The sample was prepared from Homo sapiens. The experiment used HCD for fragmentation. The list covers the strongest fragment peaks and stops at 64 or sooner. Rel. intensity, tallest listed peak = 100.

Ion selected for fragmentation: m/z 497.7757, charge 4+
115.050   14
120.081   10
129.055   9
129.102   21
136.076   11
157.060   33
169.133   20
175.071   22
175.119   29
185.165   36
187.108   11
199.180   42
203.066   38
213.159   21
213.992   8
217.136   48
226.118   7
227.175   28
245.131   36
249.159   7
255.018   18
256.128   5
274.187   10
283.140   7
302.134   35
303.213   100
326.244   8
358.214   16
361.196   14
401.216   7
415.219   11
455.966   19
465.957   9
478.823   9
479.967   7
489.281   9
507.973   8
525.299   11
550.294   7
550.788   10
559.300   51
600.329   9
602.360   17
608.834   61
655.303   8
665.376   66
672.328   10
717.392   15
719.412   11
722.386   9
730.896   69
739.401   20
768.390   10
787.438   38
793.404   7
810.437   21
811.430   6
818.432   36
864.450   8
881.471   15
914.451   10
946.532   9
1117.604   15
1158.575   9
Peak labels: {"y2": 303.213, "y13(2+)": 730.896, "y12(2+)": 665.376, "y11(2+)": 608.834, "y10(2+)": 559.300, "internal IM-CO": 217.136, "internal II-CO": 199.180, "b2": 203.066, "y14(2+)": 787.438, "y7": 818.432, "internal VI-CO": 185.165, "internal IM": 245.131, "b3": 302.134, "y1": 175.119, "internal II": 227.175, "a2": 175.071, "internal VI": 213.159, "y5": 602.360, "internal IIM": 358.214, "y10": 1117.604, "y6": 717.392, "b4": 415.219, "y14(3+)": 525.299, "y10-NH3(2+)": 550.788, "y4": 489.281, "y13-NH3(2+)": 722.386, "y8": 946.532, "internal VII": 326.244, "y10-H2O(2+)": 550.294, "y3-NH3": 401.216}
Candidates:
  SDVIIMLVGNKTDLADKR (confident)
Modifications: none | Formula: C85H150N24O28S | Precursor error: -1.8 ppm | Share of listed intensity explained: 69% | Bond coverage: 14 of 17 | Neutral mass: 1987.074 Da | Residues the ladder does not order: S1-D2, G9-N10, A15-D16